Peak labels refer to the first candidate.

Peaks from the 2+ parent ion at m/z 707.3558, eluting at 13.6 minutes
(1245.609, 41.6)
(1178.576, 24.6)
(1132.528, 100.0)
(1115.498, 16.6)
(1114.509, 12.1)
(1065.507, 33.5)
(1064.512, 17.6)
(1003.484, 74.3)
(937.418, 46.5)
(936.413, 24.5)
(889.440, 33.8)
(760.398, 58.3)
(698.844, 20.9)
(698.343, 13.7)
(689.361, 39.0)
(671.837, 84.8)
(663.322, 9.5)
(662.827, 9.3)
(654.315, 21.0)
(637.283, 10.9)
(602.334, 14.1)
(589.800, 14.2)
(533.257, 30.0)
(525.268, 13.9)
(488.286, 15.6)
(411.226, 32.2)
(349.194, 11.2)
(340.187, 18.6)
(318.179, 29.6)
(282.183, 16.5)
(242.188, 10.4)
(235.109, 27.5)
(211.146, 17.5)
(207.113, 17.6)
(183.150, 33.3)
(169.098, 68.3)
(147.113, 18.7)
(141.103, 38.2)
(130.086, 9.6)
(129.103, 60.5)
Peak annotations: [(147.113, "y1"), (318.179, "y3"), (488.286, "y5"), (602.334, "y6"), (689.361, "y7"), (760.398, "y8"), (889.440, "y9"), (1003.484, "y10"), (1132.528, "y11"), (1245.609, "y12"), (671.837, "y13 2+"), (169.098, "b2"), (282.183, "b3"), (411.226, "b4"), (525.268, "b5"), (654.315, "b6"), (129.103, "y1-H2O"), (130.086, "y1-NH3"), (1114.509, "y11-H2O"), (1115.498, "y11-NH3"), (662.827, "y13-H2O 2+"), (663.322, "y13-NH3 2+"), (637.283, "b6-NH3"), (141.103, "a2"), (698.343, "parent-H2O 2+"), (698.844, "parent-NH3 2+"), (183.150, "internal PI-CO"), (211.146, "internal PI"), (340.187, "internal PIE")]
Assignment: APIENEASNGLGNK
Est. probability: 99%
Also possible: n/a
Modifications: none
Molecular formula: C58H96N18O23
Calculated monoisotopic mass: 1412.6896 Da
Mass error: +5.3 ppm
Backbone bonds with an ion: 11 of 13
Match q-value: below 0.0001
Protein match: Peptidyl-prolyl cis-trans isomerase (ppiB-2, Q72AW7)
Species: Nitratidesulfovibrio vulgaris
Precursor neutral mass: 1412.697 Da
Residues the ladder does not order: G10-L11, G12-N13

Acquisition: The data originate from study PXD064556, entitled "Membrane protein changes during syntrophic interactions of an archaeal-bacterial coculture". The study covers Nitratidesulfovibrio vulgaris str. Hildenborough and Methanococcus maripaludis S2. Enzymatic digestion was performed using trypsin. The peptide ions were fragmented by HCD; the mass spectrometer was Orbitrap Exploris 480.